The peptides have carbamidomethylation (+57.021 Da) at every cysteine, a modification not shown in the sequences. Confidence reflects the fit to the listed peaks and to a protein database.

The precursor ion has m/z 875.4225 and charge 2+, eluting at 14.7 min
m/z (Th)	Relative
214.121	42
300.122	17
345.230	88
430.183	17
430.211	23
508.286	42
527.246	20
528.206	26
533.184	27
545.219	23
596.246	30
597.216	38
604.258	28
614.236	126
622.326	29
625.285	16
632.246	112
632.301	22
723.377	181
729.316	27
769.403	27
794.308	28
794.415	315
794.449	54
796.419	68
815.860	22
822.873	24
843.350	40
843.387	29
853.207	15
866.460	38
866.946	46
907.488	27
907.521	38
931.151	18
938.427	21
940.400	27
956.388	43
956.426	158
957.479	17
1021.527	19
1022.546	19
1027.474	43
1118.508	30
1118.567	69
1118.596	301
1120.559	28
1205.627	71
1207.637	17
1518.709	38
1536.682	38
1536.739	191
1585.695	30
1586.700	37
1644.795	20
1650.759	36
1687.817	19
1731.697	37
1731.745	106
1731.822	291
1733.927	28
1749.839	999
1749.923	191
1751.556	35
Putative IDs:
- VNTDDSPNIATNYGIR (confidence 99%)
Error: -1.4 ppm; Intensity explained: 63%; Bonds covered: 11 of 15; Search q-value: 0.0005; Measured neutral mass: 1748.830 Da
What each peak is: 1749.84 -> parent; 794.42 -> y7; 1118.60 -> y10; 1536.74 -> y14; 723.38 -> y6; 956.43 -> b9; 614.24 -> b6-H2O; 632.25 -> b6; 345.23 -> y3; 1205.63 -> y11; 1027.47 -> b10; 508.29 -> y4; 214.12 -> b2; 843.35 -> b8; 1518.71 -> y14-H2O; 1650.76 -> y15; 622.33 -> y5; 604.26 -> a6; 907.49 -> y8; 729.32 -> b7; 545.22 -> b5; 938.43 -> b9-H2O; 1021.53 -> y9

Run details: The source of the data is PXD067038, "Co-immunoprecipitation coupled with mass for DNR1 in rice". Sample organism: Oryza sativa. Experimental condition: strain: Zhonghua 11; genotype: pAct::DNR1-Flag transgenic; treatment: anti-Flag co-immunoprecipitation of DNR1-Flag; extract: anti-Flag immunoprecipitate, gel band. The protease used was trypsin. Spectra were acquired by CID fragmentation; the instrument was autoflex.